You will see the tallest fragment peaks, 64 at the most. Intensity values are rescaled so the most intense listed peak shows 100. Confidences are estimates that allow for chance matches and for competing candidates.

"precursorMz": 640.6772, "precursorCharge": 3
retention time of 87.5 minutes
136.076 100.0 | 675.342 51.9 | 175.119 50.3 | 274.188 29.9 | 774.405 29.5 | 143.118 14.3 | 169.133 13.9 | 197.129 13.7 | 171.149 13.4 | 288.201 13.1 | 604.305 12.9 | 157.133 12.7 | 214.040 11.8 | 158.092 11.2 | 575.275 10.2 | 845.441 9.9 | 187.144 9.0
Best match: ITALTNNIAYAVASNEVR
Posterior probability: 90%
Modifications: none
Elemental formula: C83H138N24O28
Theoretical neutral mass: 1919.0112 Da
Precursor mass error: -0.8 ppm
Order taken from the database: I1-Y10, S14-E16
Annotated peaks: 136.076 is immonium Y, 158.092 is y1-NH3, 175.119 is y1, 187.144 is a2, 197.129 is b2-H2O, 274.188 is y2, 604.305 is y5, 675.342 is y6, 774.405 is y7, 845.441 is y8

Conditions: The sample is from Microbacterium sp. LEw-1055. Sample conditions: strain: Viu22. The proteins were cleaved with trypsin. Instrument | Q Exactive HF.